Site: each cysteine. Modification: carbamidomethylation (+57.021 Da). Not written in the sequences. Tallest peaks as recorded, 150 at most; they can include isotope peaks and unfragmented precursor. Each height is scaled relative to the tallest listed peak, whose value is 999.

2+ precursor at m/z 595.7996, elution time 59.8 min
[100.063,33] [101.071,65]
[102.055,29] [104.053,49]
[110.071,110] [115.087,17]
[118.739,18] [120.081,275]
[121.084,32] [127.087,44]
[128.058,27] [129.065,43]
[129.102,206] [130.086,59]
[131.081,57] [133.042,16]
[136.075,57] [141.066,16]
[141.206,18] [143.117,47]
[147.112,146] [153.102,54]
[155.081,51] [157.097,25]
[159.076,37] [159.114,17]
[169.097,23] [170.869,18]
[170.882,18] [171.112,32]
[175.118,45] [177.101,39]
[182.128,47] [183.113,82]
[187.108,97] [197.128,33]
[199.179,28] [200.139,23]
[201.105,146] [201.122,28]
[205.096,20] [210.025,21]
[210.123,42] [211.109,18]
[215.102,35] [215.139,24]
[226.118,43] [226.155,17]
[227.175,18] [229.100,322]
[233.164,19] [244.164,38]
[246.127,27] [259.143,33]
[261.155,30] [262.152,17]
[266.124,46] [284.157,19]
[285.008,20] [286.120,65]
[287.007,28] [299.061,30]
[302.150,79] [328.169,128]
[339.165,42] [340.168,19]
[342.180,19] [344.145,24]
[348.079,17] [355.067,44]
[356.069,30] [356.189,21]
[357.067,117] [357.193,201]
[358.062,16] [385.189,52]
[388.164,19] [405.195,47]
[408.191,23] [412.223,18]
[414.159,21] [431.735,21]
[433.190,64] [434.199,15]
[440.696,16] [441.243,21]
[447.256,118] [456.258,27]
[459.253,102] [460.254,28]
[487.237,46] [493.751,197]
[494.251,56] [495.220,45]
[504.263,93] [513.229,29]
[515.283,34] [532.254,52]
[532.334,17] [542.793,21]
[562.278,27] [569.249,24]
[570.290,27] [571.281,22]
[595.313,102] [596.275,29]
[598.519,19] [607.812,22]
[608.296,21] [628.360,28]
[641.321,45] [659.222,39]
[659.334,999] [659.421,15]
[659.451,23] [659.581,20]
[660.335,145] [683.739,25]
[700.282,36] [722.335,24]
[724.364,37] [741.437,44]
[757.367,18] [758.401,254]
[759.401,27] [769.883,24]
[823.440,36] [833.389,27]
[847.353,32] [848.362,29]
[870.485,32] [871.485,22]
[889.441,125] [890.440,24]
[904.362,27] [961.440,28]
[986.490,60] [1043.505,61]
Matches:
1) FGPMVPN(+0.98)GGSVK [0.99]
Formula: C53H83N13O16S
Monoisotopic mass: 1189.5801 Da
Mass error: +3.8 ppm
Explained intensity: 45%
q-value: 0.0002
Species: Marchantia polymorpha
Peak labels: 104.053: M immonium; 120.081: F immonium; 121.084: F immonium M+1; 129.102: y1-H2O+; 130.086: y1-NH3+; 147.112: y1+; 177.101: a2+; 205.096: b2+; 286.120: int. GPM; 302.150: b3+; 328.169: int. PMV; 385.189: int. GPMV; 405.195: a4+; 414.159: int. PN(+0.98)GGS; 433.190: b4+; 447.256: y5+; 493.751: y10++; 494.251: y10++ M+1; 504.263: a5+; 513.229: int. PN(+0.98)GGSV; 532.254: b5+; 562.278: y6+; 641.321: y7-H2O+; 659.334: y7+; 758.401: y8+; 759.401: y8+ M+1; 889.441: y9+; 890.440: y9+ M+1; 986.490: y10+; 1043.505: y11+

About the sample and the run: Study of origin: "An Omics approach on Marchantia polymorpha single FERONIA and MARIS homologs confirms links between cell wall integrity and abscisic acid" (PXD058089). Derived from Marchantia polymorpha. The sample: run type: fraction series; material: thallus with rhizoids; pooled conditions: Tak-1, Tak-2, Mpfer-1, Mpmri-1; extract: strong cation exchange fractionation; fraction: SCX fraction 7. The digest was prepared with trypsin. Instrument: Q Exactive Plus, HCD.